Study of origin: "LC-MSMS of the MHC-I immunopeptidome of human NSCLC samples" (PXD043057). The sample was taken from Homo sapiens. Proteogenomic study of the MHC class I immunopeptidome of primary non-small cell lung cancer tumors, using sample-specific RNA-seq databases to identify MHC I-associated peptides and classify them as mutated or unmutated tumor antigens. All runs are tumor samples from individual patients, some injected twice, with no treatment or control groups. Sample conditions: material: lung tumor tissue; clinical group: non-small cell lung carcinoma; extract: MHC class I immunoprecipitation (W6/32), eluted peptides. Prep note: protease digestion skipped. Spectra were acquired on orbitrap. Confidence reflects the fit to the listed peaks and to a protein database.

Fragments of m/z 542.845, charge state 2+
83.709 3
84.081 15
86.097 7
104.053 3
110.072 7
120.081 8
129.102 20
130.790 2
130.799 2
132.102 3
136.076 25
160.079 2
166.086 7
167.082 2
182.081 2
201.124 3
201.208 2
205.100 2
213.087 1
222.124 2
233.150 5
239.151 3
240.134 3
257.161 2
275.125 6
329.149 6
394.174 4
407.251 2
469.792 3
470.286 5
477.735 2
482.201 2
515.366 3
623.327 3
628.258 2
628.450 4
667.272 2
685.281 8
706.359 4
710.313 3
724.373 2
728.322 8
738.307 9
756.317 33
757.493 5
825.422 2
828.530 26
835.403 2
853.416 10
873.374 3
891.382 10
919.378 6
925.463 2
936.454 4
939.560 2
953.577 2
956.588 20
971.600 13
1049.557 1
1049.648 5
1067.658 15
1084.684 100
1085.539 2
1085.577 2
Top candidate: KQAEIVKRL
Estimated confidence: very high, 99%
PTMs: none; Elemental formula: C48H89N15O13; Monoisotopic mass: 1083.6764 Da; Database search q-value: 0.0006
Assignments: 132.10 -> y1 | 515.37 -> y4 | 628.45 -> y5 | 757.49 -> y6 | 828.53 -> y7 | 956.59 -> y8 | 257.16 -> b2 | 939.56 -> y8-NH3 | 469.79 -> y8-H2O^2 | 470.29 -> y8-NH3^2 | 239.15 -> b2-H2O | 240.13 -> b2-NH3 | 1084.68 -> precursor | 84.08 -> imm(K-NH3) | 86.10 -> imm(L/I)
Probably co-isolated: RHISETETL (2+), giving 233.15 -> y2 | 407.25 -> b3 | 623.33 -> b5 | 724.37 -> b6 | 853.42 -> b7